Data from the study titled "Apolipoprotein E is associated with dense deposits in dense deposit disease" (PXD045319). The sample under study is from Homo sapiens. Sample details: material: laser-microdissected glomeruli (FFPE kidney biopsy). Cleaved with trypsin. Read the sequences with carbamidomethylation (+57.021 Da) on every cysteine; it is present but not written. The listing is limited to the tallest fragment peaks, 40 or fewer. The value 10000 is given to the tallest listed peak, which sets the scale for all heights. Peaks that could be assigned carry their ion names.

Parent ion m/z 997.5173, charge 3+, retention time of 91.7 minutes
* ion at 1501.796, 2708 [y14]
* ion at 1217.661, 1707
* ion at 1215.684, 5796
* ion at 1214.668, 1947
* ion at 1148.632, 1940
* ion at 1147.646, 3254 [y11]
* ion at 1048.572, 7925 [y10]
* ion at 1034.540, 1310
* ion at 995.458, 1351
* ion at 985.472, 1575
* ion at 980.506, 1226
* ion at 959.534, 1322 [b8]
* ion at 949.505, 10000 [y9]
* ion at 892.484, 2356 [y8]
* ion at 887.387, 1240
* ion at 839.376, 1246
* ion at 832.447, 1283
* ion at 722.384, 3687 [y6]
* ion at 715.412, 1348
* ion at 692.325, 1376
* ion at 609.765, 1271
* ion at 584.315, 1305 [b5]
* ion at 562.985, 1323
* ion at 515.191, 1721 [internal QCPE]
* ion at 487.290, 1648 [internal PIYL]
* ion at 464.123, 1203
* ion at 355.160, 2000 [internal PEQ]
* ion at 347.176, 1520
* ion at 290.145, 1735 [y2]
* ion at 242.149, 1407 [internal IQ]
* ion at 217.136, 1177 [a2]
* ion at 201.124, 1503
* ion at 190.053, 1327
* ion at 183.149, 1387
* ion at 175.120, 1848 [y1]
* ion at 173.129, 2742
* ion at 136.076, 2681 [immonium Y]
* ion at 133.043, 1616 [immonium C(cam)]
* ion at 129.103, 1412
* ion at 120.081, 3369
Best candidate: LMEPIYLVEIQCPEQVVGGIYGVLN[Deamidated]R [strong, 90%]
Error: +0.3 ppm; Share of listed intensity explained: 54%; Cleavages seen: 10 of 25; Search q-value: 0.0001; From protein: Elongation factor 2 (EEF2, P13639); Location: 740-765; Organism: Homo sapiens; Order taken from the database: L1-I5, Y6-V8, E9-C12, P13-Q15, G19-I20, Y21-L24